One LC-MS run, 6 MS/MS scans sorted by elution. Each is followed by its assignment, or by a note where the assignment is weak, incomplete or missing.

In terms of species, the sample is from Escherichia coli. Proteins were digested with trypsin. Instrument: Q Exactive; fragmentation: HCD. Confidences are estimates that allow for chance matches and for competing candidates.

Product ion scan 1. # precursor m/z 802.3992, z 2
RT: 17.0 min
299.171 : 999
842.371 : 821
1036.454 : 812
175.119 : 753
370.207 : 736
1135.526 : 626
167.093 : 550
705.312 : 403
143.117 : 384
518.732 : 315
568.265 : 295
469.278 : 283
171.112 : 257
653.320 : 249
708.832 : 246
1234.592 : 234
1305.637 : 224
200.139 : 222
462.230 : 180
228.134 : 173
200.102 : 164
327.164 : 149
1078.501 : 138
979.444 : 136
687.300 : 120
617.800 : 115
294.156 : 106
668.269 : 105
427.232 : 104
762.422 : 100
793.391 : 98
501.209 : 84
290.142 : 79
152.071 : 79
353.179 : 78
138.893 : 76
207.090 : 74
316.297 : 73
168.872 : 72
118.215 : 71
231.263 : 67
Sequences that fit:
  AVQAVVH[Carbamidomethyl]HNETADR, probability 90%
Monoisotopic mass: 1602.7863 Da
Error: -1.5 ppm
Intensity explained: 84%
Interpreted peaks: 175.119 = y1+; 290.142 = y2+; 462.230 = y4+; 705.312 = y6+; 842.371 = y7+; 1036.454 = y8+; 518.732 = y8++; 1135.526 = y9+; 568.265 = y9++; 1234.592 = y10+; 617.800 = y10++; 1305.637 = y11+; 653.320 = y11++; 171.112 = b2+; 299.171 = b3+; 370.207 = b4+; 469.278 = b5+; 762.422 = b7+; 687.300 = y6-H2O+; 708.832 = y12-NH3++; 353.179 = b4-NH3+; 143.117 = a2+; 793.391 = p-H2O++; 200.102 = int(QA); 200.139 = int(VQ-CO); 228.134 = int(VQ); 294.156 = int(VH[Carbamidomethyl])

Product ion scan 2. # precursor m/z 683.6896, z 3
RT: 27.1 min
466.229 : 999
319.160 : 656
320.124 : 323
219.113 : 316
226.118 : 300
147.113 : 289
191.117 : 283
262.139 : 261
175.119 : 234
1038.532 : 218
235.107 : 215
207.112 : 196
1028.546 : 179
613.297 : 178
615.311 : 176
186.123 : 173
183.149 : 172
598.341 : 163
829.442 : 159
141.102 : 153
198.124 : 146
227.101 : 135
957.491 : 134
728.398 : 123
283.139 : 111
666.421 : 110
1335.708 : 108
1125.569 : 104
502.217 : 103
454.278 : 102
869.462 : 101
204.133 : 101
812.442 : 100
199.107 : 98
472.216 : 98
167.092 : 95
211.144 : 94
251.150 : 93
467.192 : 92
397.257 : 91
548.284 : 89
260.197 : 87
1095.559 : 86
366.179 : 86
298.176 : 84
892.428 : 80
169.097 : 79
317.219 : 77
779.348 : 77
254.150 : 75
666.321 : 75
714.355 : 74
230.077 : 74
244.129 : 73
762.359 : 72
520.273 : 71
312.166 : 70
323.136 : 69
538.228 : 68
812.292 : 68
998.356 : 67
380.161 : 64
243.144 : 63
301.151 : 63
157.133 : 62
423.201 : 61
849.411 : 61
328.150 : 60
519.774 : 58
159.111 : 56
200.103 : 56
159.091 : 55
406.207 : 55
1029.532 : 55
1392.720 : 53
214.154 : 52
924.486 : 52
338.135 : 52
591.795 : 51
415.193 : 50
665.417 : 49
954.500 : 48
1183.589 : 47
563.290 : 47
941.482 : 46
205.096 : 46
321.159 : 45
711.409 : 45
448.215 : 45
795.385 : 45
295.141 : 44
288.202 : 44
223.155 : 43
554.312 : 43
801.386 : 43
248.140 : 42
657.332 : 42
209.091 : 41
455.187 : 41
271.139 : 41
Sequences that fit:
  [Carbamidomethyl]-GKNDNKPLSPETWQHLK, probability 45%
  GKND[Carbamidomethyl]NKPLSPETWQHLK, probability 15%
  GKNDNK[Carbamidomethyl]PLSPETWQHLK, probability 5%
  GK[Carbamidomethyl]NDNKPLSPETWQHLK, probability 5%
Interpreted peaks (best match): 147.113 = y1+; 260.197 = y2+; 397.257 = y3+; 812.442 = y6+; 941.482 = y7+; 1038.532 = y8+; 519.774 = y8++; 1125.569 = y9+; 563.290 = y9++; 1335.708 = y11+; 243.144 = b2+; 472.216 = b4+; 714.355 = b6+; 406.207 = b7++; 924.486 = b8+; 226.118 = b2-NH3+; 455.187 = b4-NH3+; 159.091 = immonium W; 520.273 = y8++ 13C

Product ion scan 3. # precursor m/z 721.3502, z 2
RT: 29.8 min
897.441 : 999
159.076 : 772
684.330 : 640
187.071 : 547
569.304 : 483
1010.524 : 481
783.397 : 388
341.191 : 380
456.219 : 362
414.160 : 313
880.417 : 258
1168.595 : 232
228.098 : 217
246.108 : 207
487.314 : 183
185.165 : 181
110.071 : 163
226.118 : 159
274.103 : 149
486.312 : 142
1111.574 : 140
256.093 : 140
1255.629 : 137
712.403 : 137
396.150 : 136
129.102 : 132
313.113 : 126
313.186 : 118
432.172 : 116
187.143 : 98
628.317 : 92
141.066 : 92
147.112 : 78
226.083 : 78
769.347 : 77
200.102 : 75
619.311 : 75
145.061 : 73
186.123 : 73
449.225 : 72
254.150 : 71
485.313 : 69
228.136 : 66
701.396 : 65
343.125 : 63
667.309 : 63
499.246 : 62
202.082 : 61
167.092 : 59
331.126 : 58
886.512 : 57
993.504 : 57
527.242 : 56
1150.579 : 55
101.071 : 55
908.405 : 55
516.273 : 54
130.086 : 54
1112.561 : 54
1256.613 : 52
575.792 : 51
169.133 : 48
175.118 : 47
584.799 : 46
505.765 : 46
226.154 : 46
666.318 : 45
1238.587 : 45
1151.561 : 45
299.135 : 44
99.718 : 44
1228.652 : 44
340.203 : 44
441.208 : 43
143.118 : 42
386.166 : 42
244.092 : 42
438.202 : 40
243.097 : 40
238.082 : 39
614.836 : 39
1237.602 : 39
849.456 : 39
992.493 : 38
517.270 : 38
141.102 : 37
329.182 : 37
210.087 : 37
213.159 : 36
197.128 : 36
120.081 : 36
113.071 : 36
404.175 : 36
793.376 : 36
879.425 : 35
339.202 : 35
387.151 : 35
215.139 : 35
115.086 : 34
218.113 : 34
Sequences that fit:
  DASGTINVDIDH[Carbamidomethyl]K, probability 75%
Interpreted peaks: 147.112 = y1+; 341.191 = y2+; 456.219 = y3+; 569.304 = y4+; 684.330 = y5+; 783.397 = y6+; 897.441 = y7+; 449.225 = y7++; 1010.524 = y8+; 505.765 = y8++; 1111.574 = y9+; 1168.595 = y10+; 584.799 = y10++; 1255.629 = y11+; 628.317 = y11++; 187.071 = b2+; 274.103 = b3+; 331.126 = b4+; 432.172 = b5+; 129.102 = y1-H2O+; 130.086 = y1-NH3+; 666.318 = y5-H2O+; 667.309 = y5-NH3+; 879.425 = y7-H2O+; 880.417 = y7-NH3+; 993.504 = y8-NH3+; 1150.579 = y10-H2O+; 1151.561 = y10-NH3+; 575.792 = y10-H2O++; 619.311 = y11-H2O++; 256.093 = b3-H2O+; 313.113 = b4-H2O+; 414.160 = b5-H2O+; 527.242 = b6-H2O+; 159.076 = a2+; 246.108 = a3+; 404.175 = a5+; 145.061 = int(SG); 187.143 = int(TI-CO); 197.128 = int(TI-H2O); 215.139 = int(TI); 228.136 = int(IN); 329.182 = int(TIN); 110.071 = immonium H

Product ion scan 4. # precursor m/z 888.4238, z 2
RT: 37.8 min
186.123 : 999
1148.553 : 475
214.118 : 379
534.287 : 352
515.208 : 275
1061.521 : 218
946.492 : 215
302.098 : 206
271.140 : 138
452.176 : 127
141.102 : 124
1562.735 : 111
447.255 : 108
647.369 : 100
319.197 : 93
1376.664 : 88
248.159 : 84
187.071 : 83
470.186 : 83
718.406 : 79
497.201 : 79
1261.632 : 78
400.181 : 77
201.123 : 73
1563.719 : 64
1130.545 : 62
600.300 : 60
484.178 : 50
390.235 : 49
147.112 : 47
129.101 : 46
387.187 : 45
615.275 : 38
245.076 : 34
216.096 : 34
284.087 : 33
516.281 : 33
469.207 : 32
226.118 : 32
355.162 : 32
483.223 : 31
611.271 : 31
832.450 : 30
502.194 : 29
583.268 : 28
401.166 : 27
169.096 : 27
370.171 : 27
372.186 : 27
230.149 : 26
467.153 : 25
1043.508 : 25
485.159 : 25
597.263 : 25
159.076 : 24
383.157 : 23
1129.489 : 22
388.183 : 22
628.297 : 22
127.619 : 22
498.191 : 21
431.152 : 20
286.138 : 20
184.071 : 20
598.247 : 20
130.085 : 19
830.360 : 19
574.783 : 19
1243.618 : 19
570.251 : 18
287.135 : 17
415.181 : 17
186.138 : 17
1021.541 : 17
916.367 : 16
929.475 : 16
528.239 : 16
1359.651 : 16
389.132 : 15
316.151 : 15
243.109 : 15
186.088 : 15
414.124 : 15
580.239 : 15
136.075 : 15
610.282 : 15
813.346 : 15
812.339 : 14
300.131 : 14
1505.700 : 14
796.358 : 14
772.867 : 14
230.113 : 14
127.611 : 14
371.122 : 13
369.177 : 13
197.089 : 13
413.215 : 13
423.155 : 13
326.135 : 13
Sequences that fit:
  [Carbamidomethyl]-GVGEDISDGGNAISGAATK, probability 35%
Interpreted peaks: 147.112 = y1+; 248.159 = y2+; 319.197 = y3+; 390.235 = y4+; 447.255 = y5+; 534.287 = y6+; 647.369 = y7+; 718.406 = y8+; 832.450 = y9+; 946.492 = y11+; 1061.521 = y12+; 1148.553 = y13+; 574.783 = y13++; 1261.632 = y14+; 1376.664 = y15+; 1505.700 = y16+; 1562.735 = y17+; 214.118 = b2+; 271.140 = b3+; 400.181 = b4+; 515.208 = b5+; 628.297 = b6+; 830.360 = b8+; 129.101 = y1-H2O+; 130.085 = y1-NH3+; 230.149 = y2-H2O+; 516.281 = y6-H2O+; 929.475 = y11-NH3+; 1043.508 = y12-H2O+; 1130.545 = y13-H2O+; 1243.618 = y14-H2O+; 1359.651 = y15-NH3+; 772.867 = y17-H2O++; 497.201 = b5-H2O+; 610.282 = b6-H2O+; 812.339 = b8-H2O+; 186.123 = a2+; 372.186 = a4+; 600.300 = a6+; 159.076 = int(GE-CO); 186.088 = int(NA); 187.071 = int(GE); 201.123 = int(IS); 216.096 = int(SGA); 243.109 = int(GNA); 245.076 = int(ED); 284.087 = int(GED-H2O); 286.138 = int(VGE); 287.135 = int(SGAA); 300.131 = int(GGNA); 302.098 = int(GED); 316.151 = int(DIS); 401.166 = int(VGED); 415.181 = int(GEDI); 813.346 = b8-H2O+ 13C

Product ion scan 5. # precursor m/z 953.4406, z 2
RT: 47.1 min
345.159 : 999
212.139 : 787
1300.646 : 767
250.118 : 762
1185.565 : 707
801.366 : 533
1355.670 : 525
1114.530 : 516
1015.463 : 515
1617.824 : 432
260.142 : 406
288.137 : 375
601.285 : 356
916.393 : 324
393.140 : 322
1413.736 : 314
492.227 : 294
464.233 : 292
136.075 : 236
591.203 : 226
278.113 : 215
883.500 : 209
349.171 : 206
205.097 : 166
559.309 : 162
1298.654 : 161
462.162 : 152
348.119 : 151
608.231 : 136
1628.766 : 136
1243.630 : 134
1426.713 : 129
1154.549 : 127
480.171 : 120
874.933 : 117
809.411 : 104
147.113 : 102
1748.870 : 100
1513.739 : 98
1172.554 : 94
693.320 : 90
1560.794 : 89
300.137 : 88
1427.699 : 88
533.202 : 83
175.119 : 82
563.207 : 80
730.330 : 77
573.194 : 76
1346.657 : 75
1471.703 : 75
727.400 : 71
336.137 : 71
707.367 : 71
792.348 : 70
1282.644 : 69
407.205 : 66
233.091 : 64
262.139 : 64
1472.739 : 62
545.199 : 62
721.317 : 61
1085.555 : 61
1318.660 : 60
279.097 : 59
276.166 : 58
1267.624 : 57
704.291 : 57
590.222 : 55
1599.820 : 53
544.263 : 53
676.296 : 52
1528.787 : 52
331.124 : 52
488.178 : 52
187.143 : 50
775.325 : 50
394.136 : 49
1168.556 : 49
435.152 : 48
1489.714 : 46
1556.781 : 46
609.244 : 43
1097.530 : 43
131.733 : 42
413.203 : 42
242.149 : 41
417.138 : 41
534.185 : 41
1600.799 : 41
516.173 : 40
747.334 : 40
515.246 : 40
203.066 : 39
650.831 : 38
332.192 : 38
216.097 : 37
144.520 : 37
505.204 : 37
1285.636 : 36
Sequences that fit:
  [Carbamidomethyl]-GYDSAGLAVVDAEGHMTR, probability 40%
Interpreted peaks: 175.119 = y1+; 276.166 = y2+; 407.205 = y3+; 544.263 = y4+; 601.285 = y5+; 730.330 = y6+; 801.366 = y7+; 916.393 = y8+; 1015.463 = y9+; 1114.530 = y10+; 1185.565 = y11+; 1298.654 = y12+; 1355.670 = y13+; 1426.713 = y14+; 1513.739 = y15+; 1628.766 = y16+; 278.113 = b2+; 393.140 = b3+; 480.171 = b4+; 608.231 = b6+; 721.317 = b7+; 792.348 = b8+; 462.162 = b4-H2O+; 533.202 = b5-H2O+; 590.222 = b6-H2O+; 250.118 = a2+; 693.320 = a7+; 203.066 = int(DS); 216.097 = int(SAG); 242.149 = int(AGL); 279.097 = int(YD); 331.124 = int(DSAG); 136.075 = immonium Y

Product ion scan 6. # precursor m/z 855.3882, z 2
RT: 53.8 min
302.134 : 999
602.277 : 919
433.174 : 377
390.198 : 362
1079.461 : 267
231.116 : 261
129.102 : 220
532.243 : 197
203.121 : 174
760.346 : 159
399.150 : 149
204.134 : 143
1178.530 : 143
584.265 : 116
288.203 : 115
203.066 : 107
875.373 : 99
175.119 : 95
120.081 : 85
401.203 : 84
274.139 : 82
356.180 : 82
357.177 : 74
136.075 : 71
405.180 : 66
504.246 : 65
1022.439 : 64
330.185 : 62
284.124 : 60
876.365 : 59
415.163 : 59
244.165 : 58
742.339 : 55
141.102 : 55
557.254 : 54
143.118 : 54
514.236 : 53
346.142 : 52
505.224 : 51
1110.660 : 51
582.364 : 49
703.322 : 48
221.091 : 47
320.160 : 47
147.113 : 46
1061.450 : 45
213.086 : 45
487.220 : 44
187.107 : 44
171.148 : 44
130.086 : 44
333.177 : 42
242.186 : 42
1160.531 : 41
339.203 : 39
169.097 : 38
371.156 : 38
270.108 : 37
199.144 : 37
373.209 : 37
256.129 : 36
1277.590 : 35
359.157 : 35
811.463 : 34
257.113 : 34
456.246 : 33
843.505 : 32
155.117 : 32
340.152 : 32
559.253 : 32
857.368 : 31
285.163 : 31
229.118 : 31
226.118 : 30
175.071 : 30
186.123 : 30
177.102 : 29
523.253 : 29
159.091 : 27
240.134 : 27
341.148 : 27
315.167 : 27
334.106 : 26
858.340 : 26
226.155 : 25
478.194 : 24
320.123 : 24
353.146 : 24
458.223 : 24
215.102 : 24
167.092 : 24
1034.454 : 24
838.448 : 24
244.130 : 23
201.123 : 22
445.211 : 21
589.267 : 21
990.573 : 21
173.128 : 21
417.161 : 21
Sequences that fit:
  SDVMVVGFDGTPDGE[Carbamidomethyl]K, probability 45%
  SDVMVVGFDGTPDGEK[Carbamidomethyl], probability 30%
Interpreted peaks (best match): 147.113 = y1+; 333.177 = y2+; 390.198 = y3+; 505.224 = y4+; 602.277 = y5+; 703.322 = y6+; 760.346 = y7+; 875.373 = y8+; 1022.439 = y9+; 1079.461 = y10+; 1178.530 = y11+; 1277.590 = y12+; 203.066 = b2+; 302.134 = b3+; 433.174 = b4+; 532.243 = b5+; 129.102 = y1-H2O+; 130.086 = y1-NH3+; 315.167 = y2-H2O+; 584.265 = y5-H2O+; 742.339 = y7-H2O+; 857.368 = y8-H2O+; 858.340 = y8-NH3+; 1061.450 = y10-H2O+; 284.124 = b3-H2O+; 415.163 = b4-H2O+; 514.236 = b5-H2O+; 175.071 = a2+; 274.139 = a3+; 405.180 = a4+; 504.246 = a5+; 171.148 = int(VV-CO); 187.107 = int(DV-CO); 199.144 = int(VV); 203.121 = int(VM-CO); 213.086 = int(PD); 215.102 = int(DV); 231.116 = int(VM); 256.129 = int(GTP); 270.108 = int(PDG); 320.123 = int(GFD); 330.185 = int(VMV); 346.142 = int(DVM); 371.156 = int(DGTP); 445.211 = int(DVMV); 120.081 = immonium F